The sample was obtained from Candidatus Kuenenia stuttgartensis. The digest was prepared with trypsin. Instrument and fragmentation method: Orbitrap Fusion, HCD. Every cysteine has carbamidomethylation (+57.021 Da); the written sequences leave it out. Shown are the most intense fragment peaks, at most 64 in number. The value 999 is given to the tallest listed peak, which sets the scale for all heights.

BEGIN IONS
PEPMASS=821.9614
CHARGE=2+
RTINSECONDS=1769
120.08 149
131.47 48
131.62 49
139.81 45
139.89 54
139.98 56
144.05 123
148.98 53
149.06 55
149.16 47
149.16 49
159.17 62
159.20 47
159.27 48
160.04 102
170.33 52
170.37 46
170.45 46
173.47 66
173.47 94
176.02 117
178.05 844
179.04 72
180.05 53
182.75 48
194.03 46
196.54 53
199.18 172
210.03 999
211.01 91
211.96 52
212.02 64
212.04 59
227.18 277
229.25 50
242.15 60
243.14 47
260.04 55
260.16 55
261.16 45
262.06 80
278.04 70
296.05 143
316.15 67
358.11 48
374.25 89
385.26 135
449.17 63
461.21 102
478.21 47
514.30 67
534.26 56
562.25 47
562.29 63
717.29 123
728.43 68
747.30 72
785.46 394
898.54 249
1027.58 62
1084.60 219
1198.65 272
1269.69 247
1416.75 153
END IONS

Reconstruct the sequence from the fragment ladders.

The precursor appears at m/z 821.9614 with charge 2+; its neutral mass is 1641.908 Da.

For the y series, read from the C-terminus and start from water plus a proton (19.018):
y? 385.26: +366.24 = unidentified residues
y? 514.30: +129.04 = E
y? 728.43: +214.13 = a gap consistent with L/I + T
y? 785.46: +57.03 = G
y? 898.54: +113.08 = L/I
y? 1027.58: +129.04 = E
y? 1084.60: +57.02 = G
y? 1198.65: +114.05 = N
y? 1269.69: +71.04 = A
y? 1416.75: +147.06 = F
What is left from the last y ion to MH+: 226.17 = a mass that would fit L/I + L/I

The b-ion series, read from the N-terminus, with a start of 1.007 (one proton):
b2 227.18: +226.17 = a mass that would fit L/I + L/I
b3 374.25: +147.07 = F

These steps get as far as (226.17 Da)FANGELG(214.13 Da)E(366.24 Da), leaving the gaps open. L = Leu or Ile.

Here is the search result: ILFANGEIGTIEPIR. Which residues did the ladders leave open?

- IL: calculated 226.168, observed 226.17
- TI: calculated 214.132, observed 214.13
- PIR: calculated 366.238, observed 366.24
Peptide mass: 1641.909 Da (calculated).

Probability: 0.99
Ion assignments:
| m/z | ion |
|---|---|
| 120.08 | F immonium |
| 199.18 | a2 |
| 227.18 | b2 |
| 374.25 | b3 |
| 385.26 | y3 |
| 514.30 | y4 |
| 728.43 | y6 |
| 785.46 | y7 |
| 898.54 | y8 |
| 1027.58 | y9 |
| 1084.60 | y10 |
| 1198.65 | y11 |
| 1269.69 | y12 |
| 1416.75 | y13 |